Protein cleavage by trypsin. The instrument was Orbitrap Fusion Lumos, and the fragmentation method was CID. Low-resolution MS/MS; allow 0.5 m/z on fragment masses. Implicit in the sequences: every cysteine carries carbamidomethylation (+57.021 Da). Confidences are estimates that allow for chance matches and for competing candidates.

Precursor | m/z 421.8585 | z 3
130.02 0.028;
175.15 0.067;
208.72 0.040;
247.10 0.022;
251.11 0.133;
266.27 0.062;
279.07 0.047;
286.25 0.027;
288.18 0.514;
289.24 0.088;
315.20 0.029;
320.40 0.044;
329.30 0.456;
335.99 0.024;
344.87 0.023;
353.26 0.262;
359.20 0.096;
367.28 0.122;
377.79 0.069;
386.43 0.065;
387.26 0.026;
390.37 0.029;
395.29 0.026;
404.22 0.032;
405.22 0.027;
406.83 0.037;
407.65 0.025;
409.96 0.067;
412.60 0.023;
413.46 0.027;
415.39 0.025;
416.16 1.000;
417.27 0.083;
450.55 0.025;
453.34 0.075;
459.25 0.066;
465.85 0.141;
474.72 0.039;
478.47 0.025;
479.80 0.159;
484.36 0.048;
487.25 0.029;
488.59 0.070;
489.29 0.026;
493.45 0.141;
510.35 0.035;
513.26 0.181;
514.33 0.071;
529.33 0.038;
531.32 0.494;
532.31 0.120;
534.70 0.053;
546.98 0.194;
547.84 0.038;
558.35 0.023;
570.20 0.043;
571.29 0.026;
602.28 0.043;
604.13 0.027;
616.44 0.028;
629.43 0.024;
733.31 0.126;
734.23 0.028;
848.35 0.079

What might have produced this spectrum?
DYHWMDGAIR
Estimated confidence: very high

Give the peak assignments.
- y(1), 175.15
- y(2), 288.18
- y(3), 359.20
- y(5), 531.32
- y(5)++, 266.27
- y(8)++, 493.45
- y(8)+++, 329.30
- b(2), 279.07
- b(4), 602.28
- b(5), 733.31
- b(5)++, 367.28
- y(5)-H2O, 513.26
- b(8)-H2O++, 479.80
- a(2), 251.11
- y(5)-H2O isotope, 514.33
- y(5) isotope, 532.31
- b(5) isotope, 734.23

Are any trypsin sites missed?
It has none.

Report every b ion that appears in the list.
b2, b4 and b5.

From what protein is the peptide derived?
Tetrapyrrole methylase (L860_07505, A0A9X5R112), residues 806 to 815; the same sequence is also encoded elsewhere (other genes: 1).

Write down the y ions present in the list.
y1, y2, y3, y5 and y8.